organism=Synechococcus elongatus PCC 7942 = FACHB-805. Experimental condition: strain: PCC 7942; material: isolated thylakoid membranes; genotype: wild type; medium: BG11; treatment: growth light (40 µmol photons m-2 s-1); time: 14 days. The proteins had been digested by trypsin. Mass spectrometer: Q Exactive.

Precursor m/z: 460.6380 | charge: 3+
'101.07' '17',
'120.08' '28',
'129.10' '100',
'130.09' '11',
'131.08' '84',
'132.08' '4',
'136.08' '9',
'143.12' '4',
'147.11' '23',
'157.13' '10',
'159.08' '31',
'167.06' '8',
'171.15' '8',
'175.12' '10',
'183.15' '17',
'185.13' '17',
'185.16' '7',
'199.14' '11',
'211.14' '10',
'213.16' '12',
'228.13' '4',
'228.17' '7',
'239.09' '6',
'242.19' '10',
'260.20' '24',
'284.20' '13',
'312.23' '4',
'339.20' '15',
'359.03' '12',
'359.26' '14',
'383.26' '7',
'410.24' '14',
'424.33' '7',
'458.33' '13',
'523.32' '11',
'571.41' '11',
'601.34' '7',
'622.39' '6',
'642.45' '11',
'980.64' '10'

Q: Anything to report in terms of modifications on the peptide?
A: No modifications to list.

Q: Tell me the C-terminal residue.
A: Lysine (K)

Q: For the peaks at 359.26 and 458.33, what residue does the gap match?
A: A difference of 99.07 is observed; it matches valine (V), residue mass 99.07.

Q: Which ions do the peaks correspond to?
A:
mz,ion
147.11,y1
260.20,y2
359.26,y3
458.33,y4
571.41,y5
642.45,y6
980.64,y9
159.08,b2
129.10,y1-H2O
130.09,y1-NH3
242.19,y2-H2O
131.08,a2
284.20,int ALV
312.23,int LVV
339.20,int PLQ
383.26,int ALVV
410.24,int PLQA
523.32,int PLQAL
622.39,int PLQALV
101.07,immonium Q

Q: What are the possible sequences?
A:
#1 SALKPLQALVVLK [0.99]